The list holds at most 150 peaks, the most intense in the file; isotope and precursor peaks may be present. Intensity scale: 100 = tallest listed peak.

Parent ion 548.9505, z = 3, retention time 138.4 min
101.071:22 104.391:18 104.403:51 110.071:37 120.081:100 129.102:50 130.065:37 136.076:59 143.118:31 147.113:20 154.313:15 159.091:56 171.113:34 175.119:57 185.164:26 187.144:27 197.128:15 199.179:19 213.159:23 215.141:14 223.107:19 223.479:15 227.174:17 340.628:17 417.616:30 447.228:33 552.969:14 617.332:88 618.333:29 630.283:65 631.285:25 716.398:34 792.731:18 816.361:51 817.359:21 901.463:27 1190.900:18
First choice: SRAEADWLVGINGTR (fairly high, 90%)
Modified residues: none; Molecular formula: C70H113N23O23; Mass error: -5.0 ppm; Bond coverage: 6 of 14; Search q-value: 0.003; Measured neutral mass: 1643.830 Da; Order taken from the database: S1-D6, G10-I11, N12-T14
Fragment annotation:
ion	m/z
imm W	159.091
y1	175.119
y4	447.228
y6	617.332
y6+i	618.333
b6	630.283
b6+i	631.285
y7	716.398
b7	816.361
b7+i	817.359

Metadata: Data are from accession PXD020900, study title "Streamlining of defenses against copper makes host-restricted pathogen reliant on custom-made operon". Sample organism: Bordetella bronchiseptica. Sample details: material: cells; medium: Stainer-Scholte medium. Peptides were produced with trypsin as the protease. Instrument used: Q Exactive.